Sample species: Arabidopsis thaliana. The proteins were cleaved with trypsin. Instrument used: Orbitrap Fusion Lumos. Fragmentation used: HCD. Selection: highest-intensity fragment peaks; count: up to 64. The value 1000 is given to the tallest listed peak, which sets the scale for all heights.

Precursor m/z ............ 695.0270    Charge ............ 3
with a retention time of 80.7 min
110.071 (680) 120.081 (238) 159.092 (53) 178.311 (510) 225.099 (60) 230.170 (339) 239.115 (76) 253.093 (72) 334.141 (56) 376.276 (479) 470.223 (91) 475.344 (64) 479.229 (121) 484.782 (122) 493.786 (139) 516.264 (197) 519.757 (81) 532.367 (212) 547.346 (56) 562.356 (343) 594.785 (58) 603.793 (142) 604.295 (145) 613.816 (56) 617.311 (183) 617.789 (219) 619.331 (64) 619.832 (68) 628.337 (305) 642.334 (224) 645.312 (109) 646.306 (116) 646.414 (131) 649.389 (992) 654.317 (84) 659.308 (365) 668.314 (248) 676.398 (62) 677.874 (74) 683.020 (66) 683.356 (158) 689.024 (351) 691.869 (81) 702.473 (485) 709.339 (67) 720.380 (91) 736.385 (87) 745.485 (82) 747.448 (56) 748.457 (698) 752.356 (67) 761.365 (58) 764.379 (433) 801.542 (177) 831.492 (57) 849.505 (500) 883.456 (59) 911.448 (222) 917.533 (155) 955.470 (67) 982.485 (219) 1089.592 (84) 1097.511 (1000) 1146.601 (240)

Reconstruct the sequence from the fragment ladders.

Precursor at m/z 695.0270 and 3+, hence neutral mass 2082.059 Da.

The y-ion series, read from the C-terminus, with a start of 19.018 (water plus a proton):
y1 376.276: +357.258 = K(+229.16)
y2 562.356: +186.080 = W
y3 649.389: +87.033 = S
y4 748.457: +99.068 = V
y5 849.505: +101.048 = T
Subtracting the last y ion from MH+: 1233.56 = an unassigned stretch

b series | from N-terminus | start H+ (1.007):
b ion 516.264: +515.257 = an unassigned stretch
b ion 617.311: +101.047 = T
b ion 764.379: +147.068 = F
b ion 911.448: +147.069 = F
b ion 982.485: +71.037 = A
b ion 1097.511: +115.026 = D

The complement of y 849.505 lies 137.06 from b 1097.511: H

Result: (515.257 Da)TFFADHTVSWK[TMT6plex], incomplete where a mass is shown.

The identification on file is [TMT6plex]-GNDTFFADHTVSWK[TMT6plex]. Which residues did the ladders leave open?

515.257: [TMT6plex]-GND, 515.254 by calculation
Total: 2082.058 Da calculated, 2082.059 Da from the precursor.

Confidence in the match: 99%
Labelled peaks: {"immonium H": 110.071, "immonium F": 120.081, "immonium W": 159.092, "int(DH-CO)": 225.099, "intact tag": 230.170, "int(HT)": 239.115, "int(DH)": 253.093, "int(FAD)": 334.141, "y1": 376.276, "y6-H2O++": 484.782, "y6++": 493.786, "b3": 516.264, "y2": 562.356, "b4": 617.311, "b9++": 617.789, "y3": 649.389, "b10-H2O++": 659.308, "b10++": 668.314, "prec-H2O+++": 689.024, "b11-NH3++": 709.339, "a5": 736.385, "y4": 748.457, "b12-H2O++": 752.356, "b12++": 761.365, "b5": 764.379, "y5-H2O": 831.492, "y5": 849.505, "a6": 883.456, "b6": 911.448, "b7": 982.485, "b8": 1097.511}